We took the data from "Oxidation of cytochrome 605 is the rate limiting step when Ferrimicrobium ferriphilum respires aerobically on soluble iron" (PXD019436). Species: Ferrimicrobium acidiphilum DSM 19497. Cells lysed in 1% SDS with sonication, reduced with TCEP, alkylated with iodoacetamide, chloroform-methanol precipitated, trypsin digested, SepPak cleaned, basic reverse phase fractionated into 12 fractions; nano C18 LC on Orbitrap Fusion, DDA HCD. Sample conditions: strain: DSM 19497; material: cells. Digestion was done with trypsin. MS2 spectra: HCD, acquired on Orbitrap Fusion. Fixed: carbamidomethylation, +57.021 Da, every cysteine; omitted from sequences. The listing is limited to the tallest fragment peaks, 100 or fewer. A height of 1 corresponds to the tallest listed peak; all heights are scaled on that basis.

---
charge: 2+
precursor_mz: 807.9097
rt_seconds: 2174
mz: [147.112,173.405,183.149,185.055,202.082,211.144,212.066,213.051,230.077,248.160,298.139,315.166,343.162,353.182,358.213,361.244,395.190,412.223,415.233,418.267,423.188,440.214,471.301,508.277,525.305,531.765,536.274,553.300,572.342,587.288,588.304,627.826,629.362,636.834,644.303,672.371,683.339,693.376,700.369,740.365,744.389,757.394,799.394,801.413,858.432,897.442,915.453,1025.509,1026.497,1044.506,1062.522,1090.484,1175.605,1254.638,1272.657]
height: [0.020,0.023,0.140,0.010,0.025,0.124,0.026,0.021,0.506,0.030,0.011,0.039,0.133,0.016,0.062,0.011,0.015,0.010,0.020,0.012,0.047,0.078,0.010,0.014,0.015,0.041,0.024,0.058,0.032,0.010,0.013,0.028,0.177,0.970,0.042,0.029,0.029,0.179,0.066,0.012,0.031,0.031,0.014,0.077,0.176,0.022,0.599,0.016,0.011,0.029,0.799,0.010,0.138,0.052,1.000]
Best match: DNLPIFGGGDGPGGLTK [99%]
Modifications: none; Error: -0.1 ppm; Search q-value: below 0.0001; From protein: Glutamine synthetase (glnA1, A0A0D8FVU3); Position in protein: 264-280; Protein's organism: Ferrimicrobium acidiphilum; Measured neutral mass: 1613.805 Da
Identified fragments: 1272.66: y14+, 636.83: y14++, 1062.52: y12+, 915.45: y11+, 230.08: b2+, 693.38: y15++, 629.36: y7+, 858.43: y10+, 183.15: LP-CO internal, 1175.61: y13+, 343.16: b3+, 211.14: LP internal, 440.21: b4+, 801.41: y9+, 700.37: b6+, 358.21: PIF internal, 553.30: b5+, 1254.64: y14-H2O+, 423.19: b4-NH3+, 531.77: y12++, 315.17: a3+, 572.34: y6+, 744.39: y8+, 757.39: b7+, 248.16: y2+, 672.37: a6+, 683.34: b6-NH3+, 1044.51: y12-H2O+, 627.83: y14-H2O++, 212.07: b2-H2O+, 202.08: a2+, 536.27: b5-NH3+, 897.44: y11-H2O+, 213.05: b2-NH3+, 415.23: PIFG internal, 147.11: y1+, 525.31: a5+, 799.39: parent-NH3++, 588.30: y13++, 418.27: y4+, 740.37: b7-NH3+, 361.24: y3+, 471.30: LPIF internal